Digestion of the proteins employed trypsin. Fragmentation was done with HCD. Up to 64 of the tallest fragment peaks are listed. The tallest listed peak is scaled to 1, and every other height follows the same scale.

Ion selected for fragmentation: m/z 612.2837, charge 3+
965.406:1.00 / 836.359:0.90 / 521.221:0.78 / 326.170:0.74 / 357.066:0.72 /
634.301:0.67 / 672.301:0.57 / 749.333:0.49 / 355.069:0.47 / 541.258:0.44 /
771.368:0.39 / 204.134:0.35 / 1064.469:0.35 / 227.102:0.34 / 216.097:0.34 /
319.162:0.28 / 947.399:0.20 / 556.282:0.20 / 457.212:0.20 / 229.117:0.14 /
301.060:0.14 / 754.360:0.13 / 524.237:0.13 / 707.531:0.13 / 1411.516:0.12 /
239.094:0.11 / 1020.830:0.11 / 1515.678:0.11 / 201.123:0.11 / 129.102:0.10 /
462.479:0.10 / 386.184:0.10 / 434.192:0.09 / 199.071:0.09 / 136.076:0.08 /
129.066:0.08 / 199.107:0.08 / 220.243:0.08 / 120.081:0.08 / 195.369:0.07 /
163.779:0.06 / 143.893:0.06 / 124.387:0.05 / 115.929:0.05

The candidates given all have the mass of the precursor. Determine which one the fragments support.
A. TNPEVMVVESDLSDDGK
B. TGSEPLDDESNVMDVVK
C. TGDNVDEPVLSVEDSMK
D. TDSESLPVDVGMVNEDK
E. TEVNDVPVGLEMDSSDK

Candidate A.

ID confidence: 99%
Assigned peaks: 129.102 is y1-H2O; 199.071 is b2-NH3; 199.107 is internal-PE-CO; 201.123 is internal-LS; 204.134 is y2; 216.097 is b2; 227.102 is internal-PE; 229.117 is internal-EV; 319.162 is y3; 326.170 is internal-PEV; 434.192 is y4; 457.212 is internal-PEVM; 521.221 is y5; 524.237 is b5-NH3; 541.258 is b5; 556.282 is internal-PEVMV; 634.301 is y6; 672.301 is b6; 749.333 is y7; 771.368 is b7; 836.359 is y8; 947.399 is y9-H2O; 965.406 is y9; 1064.469 is y10